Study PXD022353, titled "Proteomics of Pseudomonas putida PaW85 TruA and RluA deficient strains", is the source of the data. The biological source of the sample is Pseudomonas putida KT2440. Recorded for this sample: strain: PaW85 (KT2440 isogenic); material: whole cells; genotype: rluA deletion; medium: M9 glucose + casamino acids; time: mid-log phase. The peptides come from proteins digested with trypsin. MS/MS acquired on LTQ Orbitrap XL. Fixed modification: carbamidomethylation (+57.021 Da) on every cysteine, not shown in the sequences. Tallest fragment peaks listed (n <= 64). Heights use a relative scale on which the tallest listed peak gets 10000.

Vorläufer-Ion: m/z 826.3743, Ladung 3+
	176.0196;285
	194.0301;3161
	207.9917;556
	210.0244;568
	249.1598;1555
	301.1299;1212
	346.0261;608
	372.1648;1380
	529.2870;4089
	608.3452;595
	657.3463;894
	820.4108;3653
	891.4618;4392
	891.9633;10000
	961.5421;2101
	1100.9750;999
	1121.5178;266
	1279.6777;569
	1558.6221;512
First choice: IYCDERTTDTTSDVYQPAWR [fairly high]
Modified residues: only the fixed ones
Intensity explained: 32%
Species: Pseudomonas putida
Order taken from the database: I1-Y2, C3-T11, S12-D13, P17-R20
Interpreted peaks: y4 (529.29); y5 (657.35); y6 (820.41); y9 (1121.52); y18^2 (1100.98); b13 (1558.62); a2 (249.16)